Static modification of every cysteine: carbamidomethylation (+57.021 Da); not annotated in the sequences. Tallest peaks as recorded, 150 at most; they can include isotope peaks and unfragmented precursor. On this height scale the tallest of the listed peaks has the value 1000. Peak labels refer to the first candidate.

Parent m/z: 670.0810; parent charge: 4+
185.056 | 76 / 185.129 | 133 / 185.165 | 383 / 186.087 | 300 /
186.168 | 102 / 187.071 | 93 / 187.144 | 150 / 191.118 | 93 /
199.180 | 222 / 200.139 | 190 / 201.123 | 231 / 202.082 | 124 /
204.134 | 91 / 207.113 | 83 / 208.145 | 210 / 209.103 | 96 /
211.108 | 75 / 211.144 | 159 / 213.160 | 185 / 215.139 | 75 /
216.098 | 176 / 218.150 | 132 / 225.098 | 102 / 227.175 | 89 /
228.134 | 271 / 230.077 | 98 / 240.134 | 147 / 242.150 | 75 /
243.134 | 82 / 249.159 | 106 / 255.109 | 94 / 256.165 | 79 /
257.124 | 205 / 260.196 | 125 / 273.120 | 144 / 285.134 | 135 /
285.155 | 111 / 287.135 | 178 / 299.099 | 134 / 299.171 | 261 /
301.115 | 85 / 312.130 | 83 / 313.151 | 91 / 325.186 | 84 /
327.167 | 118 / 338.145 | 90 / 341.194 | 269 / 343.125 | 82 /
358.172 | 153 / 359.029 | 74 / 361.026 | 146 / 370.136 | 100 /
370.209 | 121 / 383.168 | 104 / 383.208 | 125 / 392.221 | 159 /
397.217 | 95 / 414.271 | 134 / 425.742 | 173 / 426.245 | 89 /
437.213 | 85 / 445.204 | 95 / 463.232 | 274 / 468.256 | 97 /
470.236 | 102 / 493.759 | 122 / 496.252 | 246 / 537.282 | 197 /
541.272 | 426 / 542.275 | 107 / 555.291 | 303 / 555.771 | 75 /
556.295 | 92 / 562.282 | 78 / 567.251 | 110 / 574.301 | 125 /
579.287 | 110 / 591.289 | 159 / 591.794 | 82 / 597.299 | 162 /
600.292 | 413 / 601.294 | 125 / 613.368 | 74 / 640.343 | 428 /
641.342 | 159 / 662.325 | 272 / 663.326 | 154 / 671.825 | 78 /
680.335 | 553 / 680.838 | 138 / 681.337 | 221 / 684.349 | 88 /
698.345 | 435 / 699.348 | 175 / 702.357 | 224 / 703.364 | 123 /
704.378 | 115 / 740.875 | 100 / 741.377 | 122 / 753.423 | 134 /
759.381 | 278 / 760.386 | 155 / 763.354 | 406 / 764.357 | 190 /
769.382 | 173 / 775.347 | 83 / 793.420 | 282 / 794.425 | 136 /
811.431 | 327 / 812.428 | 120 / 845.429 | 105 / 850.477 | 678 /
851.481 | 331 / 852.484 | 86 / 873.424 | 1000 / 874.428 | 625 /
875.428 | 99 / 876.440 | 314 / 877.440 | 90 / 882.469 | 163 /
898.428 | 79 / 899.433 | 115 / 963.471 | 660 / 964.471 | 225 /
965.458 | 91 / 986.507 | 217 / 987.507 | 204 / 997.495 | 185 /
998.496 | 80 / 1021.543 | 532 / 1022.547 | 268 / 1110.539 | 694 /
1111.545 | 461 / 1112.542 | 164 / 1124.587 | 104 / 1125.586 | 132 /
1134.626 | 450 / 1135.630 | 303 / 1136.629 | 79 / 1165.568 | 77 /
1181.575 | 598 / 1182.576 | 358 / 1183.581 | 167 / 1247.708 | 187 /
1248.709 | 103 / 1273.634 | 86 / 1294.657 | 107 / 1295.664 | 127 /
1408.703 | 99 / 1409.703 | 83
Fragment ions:
m/z 1110.539: y9
m/z 963.471: y8
m/z 1181.575: y10
m/z 680.335: b7-H2O
m/z 1111.545: y9 isotope
m/z 698.345: b7
m/z 600.292: y5
m/z 763.354: y6
m/z 1182.576: y10 isotope
m/z 811.431: b8
m/z 876.440: y7
m/z 793.420: b8-H2O
m/z 463.232: y4
m/z 299.171: int(ANL)
m/z 496.252: b5
m/z 201.123: b2
m/z 964.471: y8 isotope
m/z 681.337: b7-H2O isotope
m/z 764.357: y6 isotope
m/z 200.139: y2-H2O
m/z 997.495: b10
m/z 699.348: b7 isotope
m/z 1183.581: y10 2nd isotope
m/z 1112.542: y9 2nd isotope
m/z 882.469: b9
m/z 597.299: b6
m/z 591.289: y10^2
m/z 273.120: int(NSA)
m/z 794.425: b8-H2O isotope
m/z 218.150: y2
m/z 1295.664: y11 isotope
m/z 601.294: y5 isotope
m/z 370.209: int(ANLA)
m/z 812.428: b8 isotope
m/z 579.287: b6-H2O
m/z 1294.657: y11
m/z 383.168: int(SSHA)
m/z 470.236: y12^3
m/z 1408.703: y12
m/z 468.256: a5
m/z 397.217: b8-H2O^2
m/z 255.109: int(NSA-H2O)
m/z 877.440: y7 isotope
m/z 301.115: int(ADN)
m/z 312.130: int(SSH)
m/z 1409.703: y12 isotope
m/z 591.794: y10^2 isotope
m/z 998.496: b10 isotope
m/z 898.428: y16^2
m/z 555.771: y9^2
Ranking:
  LSSHATTLADNSANLAFSLYHNMAK, very high, 99%
Theoretical neutral mass: 2676.2966 Da | Precursor mass error: -0.6 ppm | Intensity explained: 39% | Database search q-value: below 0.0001

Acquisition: Species: Dicentrarchus labrax. The sample: material: liver; time: 85 days of feeding. The protease used was trypsin. Measurements were performed with Q Exactive as the instrument.